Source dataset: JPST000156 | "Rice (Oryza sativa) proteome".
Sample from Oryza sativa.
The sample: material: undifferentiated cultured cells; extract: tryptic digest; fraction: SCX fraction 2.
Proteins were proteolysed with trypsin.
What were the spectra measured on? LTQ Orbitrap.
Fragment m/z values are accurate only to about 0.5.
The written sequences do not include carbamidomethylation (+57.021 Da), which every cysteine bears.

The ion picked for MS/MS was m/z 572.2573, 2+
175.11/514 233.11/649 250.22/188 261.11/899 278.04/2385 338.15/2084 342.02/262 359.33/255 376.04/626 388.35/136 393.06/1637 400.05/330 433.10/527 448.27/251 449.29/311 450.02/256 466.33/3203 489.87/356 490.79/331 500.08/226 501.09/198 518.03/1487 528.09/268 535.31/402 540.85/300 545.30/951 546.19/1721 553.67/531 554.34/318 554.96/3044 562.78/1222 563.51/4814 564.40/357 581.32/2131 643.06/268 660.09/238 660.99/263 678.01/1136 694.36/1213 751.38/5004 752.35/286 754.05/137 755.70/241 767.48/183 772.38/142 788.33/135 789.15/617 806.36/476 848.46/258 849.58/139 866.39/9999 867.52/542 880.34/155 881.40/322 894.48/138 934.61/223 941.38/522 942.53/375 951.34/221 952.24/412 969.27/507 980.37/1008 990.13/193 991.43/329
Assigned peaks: 175.11 [y(1) +R], 338.15 [y(2) +Y], 466.33 [y(3) +Q], 581.32 [y(4) +D], 694.36 [y(5) +L], 751.38 [y(6) +G], 866.39 [y(7) +D], 980.37 [y(8) +N], 278.04 [b(2) +YN], 393.06 [b(3) +D], 450.02 [b(4) +G], 678.01 [b(6) +LD], 806.36 [b(7) +Q], 969.27 [b(8) +Y], 448.27 [y(3)-H2O], 449.29 [y(3)-NH3], 848.46 [y(7)-H2O], 261.11 [b(2)-NH3], 433.10 [b(4)-NH3], 545.30 [b(5)-H2O], 546.19 [b(5)-NH3], 788.33 [b(7)-H2O], 789.15 [b(7)-NH3], 951.34 [b(8)-H2O], 952.24 [b(8)-NH3], 941.38 [a(8)], 563.51 [prec-H2O^2+], 752.35 [y(6) 13C], 849.58 [y(7)-H2O 13C], 867.52 [y(7) 13C]
Assignment: YNDGLDQYR - 0.99
Mods: none
Calculated mass: 1142.4993 Da
Matched intensity: 75%
Bond coverage: 8 of 8
Measured neutral mass: 1142.500 Da
Order taken from the database: none